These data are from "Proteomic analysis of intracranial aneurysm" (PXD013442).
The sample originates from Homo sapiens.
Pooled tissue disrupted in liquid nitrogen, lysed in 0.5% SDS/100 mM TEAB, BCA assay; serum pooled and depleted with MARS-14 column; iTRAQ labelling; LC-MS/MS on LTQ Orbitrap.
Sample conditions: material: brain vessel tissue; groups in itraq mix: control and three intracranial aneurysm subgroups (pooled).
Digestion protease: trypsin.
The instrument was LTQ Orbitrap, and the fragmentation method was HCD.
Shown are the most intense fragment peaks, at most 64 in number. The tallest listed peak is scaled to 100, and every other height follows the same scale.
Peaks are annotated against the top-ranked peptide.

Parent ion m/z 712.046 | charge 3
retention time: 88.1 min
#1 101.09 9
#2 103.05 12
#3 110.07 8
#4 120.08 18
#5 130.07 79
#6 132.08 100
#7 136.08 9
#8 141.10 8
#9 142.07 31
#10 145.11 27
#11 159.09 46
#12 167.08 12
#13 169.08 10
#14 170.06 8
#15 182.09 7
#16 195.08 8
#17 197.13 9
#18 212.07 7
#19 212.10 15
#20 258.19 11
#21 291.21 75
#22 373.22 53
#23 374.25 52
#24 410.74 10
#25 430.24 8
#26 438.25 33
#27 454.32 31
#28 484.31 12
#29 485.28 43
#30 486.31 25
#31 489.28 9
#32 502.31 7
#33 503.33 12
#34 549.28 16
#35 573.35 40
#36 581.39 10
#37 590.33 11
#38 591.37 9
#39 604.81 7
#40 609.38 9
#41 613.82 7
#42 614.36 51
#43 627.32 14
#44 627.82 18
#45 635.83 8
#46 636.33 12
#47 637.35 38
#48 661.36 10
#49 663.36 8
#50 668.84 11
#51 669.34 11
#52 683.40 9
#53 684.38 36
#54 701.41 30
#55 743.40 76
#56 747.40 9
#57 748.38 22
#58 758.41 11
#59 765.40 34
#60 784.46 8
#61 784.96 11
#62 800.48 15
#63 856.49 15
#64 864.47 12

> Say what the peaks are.
291.21,y1
438.25,y2
637.35,y4
765.40,y5
864.47,y6
258.19,b1
373.22,b2
486.31,b3
614.36,b4
743.40,b5
856.49,b6
374.25,y2-CH4SO
502.31,y3-CH4SO
549.28,y3-NH3
573.35,y4-CH4SO
701.41,y5-CH4SO
748.38,y5-NH3
800.48,y6-CH4SO
159.09,imm W
145.11,tag ion

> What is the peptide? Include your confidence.
[+144.1021]-LDLQEINNWVQAQM[+15.9949]K[+144.1021] (0.99)

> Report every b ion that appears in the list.
b1, b2, b3, b4, b5 and b6.